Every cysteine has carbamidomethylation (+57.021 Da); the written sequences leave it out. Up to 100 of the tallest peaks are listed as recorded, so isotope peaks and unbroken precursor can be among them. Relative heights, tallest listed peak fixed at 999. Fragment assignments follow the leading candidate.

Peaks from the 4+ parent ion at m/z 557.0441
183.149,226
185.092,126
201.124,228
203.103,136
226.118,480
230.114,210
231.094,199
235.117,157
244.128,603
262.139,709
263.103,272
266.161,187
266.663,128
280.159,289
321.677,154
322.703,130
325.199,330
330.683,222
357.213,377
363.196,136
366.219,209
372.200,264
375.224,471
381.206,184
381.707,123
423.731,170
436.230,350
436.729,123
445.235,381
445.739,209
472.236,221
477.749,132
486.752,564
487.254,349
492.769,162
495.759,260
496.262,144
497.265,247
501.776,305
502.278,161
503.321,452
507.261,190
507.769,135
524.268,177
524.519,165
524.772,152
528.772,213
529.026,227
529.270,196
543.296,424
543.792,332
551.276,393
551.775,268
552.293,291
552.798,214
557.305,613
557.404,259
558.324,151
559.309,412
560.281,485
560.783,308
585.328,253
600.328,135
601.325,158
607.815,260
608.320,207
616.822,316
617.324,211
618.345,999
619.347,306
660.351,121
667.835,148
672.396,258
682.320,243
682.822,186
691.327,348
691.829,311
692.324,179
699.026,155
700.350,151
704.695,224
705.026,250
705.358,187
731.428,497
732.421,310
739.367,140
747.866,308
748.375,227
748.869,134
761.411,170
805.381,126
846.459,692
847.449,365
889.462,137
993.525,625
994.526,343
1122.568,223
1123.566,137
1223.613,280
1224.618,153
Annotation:
262.139: y2
375.224: y3
503.321: y4
618.345: y5
731.428: y6
366.219: y6++
846.459: y7
423.731: y7++
993.525: y8
497.265: y8++
1122.568: y9
1223.613: y10
486.752: y16++++
704.695: y18+++
528.772: y18++++
672.396: b6
501.776: b9++
616.822: b11++
747.866: b13++
244.128: y2-H2O
357.213: y3-H2O
601.325: y5-NH3
492.769: b9-H2O++
543.296: b10-H2O++
607.815: b11-H2O++
183.149: a2
185.092: internal-TT-H2O
203.103: internal-TT
230.114: internal-TQ
235.117: internal-PH
263.103: internal-FD
325.199: internal-PAR
472.236: internal-DIDK
559.309: internal-PARPH
502.278: b9++ isotope
529.026: y18++++ isotope
608.320: b11-H2O++ isotope
617.324: b11++ isotope
619.347: y5 isotope
705.026: y18+++ isotope
705.358: y18+++ 2nd isotope
748.375: b13++ isotope
748.869: b13++ 2nd isotope
994.526: y8 isotope
1123.566: y9 isotope
1224.618: y10 isotope
Proposed sequence: LPARPHTTQTEFDIDKIDK
Confidence: secure, 99%
Lower-ranked matches: -
Chemical formula: C98H157N27O32 | Calculated monoisotopic mass: 2224.1488 Da | Mass error: -0.7 ppm | Share of listed intensity explained: 54% | Organism: Cupriavidus metallidurans | Order taken from the database: P2-A3, R4-H6, T7-Q9, D18-K19

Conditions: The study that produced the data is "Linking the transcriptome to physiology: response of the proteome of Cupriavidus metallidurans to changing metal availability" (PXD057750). Taxon: Cupriavidus metallidurans CH34. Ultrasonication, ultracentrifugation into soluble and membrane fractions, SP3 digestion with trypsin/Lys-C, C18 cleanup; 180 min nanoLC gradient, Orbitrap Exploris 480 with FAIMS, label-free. Cleavage enzyme: trypsin. Spectra were recorded on Orbitrap Exploris 480 using HCD fragmentation.